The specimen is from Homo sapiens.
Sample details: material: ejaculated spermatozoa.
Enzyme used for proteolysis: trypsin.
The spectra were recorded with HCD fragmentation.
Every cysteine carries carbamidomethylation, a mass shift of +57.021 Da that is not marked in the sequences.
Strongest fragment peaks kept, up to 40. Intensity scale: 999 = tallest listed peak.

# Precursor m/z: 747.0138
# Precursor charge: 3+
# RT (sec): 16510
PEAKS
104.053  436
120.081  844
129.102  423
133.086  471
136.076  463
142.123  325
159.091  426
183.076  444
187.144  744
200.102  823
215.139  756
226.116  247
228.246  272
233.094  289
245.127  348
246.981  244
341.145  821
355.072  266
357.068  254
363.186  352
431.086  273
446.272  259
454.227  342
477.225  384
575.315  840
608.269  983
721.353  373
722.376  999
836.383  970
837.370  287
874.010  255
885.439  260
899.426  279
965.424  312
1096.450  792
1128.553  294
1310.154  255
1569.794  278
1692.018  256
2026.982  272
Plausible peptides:
1. ITPFSYYTGIMEDIMNSEK 90%
Calculated monoisotopic mass: 2238.0225 Da
Precursor mass error: -1.3 ppm
Cleavages seen: 8 of 18
Protein's organism: Homo sapiens
Measured neutral mass: 2238.020 Da
Matched peaks:
363.186 → y3
477.225 → y4
608.269 → y5
721.353 → y6
836.383 → y7
965.424 → y8
1096.450 → y9
215.139 → b2
129.102 → y1-H2O
187.144 → a2
245.127 → int PF
104.053 → immonium M
120.081 → immonium F
136.076 → immonium Y